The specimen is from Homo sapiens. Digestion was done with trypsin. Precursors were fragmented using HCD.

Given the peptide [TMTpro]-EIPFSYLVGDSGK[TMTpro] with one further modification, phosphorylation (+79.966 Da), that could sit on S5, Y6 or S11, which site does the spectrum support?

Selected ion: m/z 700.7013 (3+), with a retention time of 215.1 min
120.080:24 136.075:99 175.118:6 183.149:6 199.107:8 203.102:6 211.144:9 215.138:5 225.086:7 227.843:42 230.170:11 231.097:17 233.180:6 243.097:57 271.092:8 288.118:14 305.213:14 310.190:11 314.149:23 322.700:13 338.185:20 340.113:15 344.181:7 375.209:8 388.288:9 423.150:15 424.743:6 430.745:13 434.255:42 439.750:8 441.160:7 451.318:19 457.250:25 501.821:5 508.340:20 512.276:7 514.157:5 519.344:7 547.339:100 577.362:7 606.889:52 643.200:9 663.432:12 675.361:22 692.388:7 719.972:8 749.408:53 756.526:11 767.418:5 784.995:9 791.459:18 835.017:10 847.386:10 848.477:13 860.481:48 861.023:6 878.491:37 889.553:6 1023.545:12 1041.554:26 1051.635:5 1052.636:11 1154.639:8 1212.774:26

Ion(s) y5 at 847.386, b6 at 1041.554 and b7 at 1154.639: match for S11, no match for Y6. Placement on S11 fits y5 at 847.386, b5 at 878.491 and b6 at 1041.554; placement on S5 does not. The answer is S11, corresponding to [TMTpro]-EIPFSYLVGDS[Phospho]GK[TMTpro].

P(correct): 99%
Assignments:
mz,ion
120.080,Imm-F
136.075,Imm-Y
183.149,int(IP-CO)
211.144,int(IP)
305.213,cleaved tag
375.209,y5-H3PO4(2+)
424.743,y6-H3PO4(2+)
434.255,b1
451.318,y1
508.340,y2
519.344,a2
547.339,b2
577.362,y3-H3PO4
692.388,y4-H3PO4
749.408,y5-H3PO4
791.459,b4
847.386,y5
848.477,y6-H3PO4
860.481,b5-H2O
878.491,b5
1023.545,b6-H2O
1041.554,b6
1154.639,b7